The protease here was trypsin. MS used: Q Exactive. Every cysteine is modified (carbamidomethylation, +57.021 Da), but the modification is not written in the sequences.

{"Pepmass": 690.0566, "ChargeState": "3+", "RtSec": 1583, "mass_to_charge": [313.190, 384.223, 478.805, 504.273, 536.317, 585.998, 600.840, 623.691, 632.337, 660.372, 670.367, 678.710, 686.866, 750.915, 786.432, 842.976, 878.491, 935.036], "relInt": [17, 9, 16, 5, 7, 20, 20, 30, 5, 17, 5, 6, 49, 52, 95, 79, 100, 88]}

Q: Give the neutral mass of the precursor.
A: Result 2067.148 Da; calc: (m/z − 1.00728) × 3.

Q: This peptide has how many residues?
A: 19 residues long.

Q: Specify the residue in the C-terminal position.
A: That is arginine (R).

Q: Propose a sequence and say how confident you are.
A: AQLALAKGDEDLAREALKR 99%

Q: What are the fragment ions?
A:
mz,ion
878.491,y16(2+)
786.432,y14(2+)
935.036,y17(2+)
842.976,y15(2+)
750.915,y13(2+)
686.866,y12(2+)
623.691,y17(3+)
585.998,y16(3+)
600.840,y10(2+)
313.190,b3
478.805,y8(2+)
384.223,b4
536.317,y9(2+)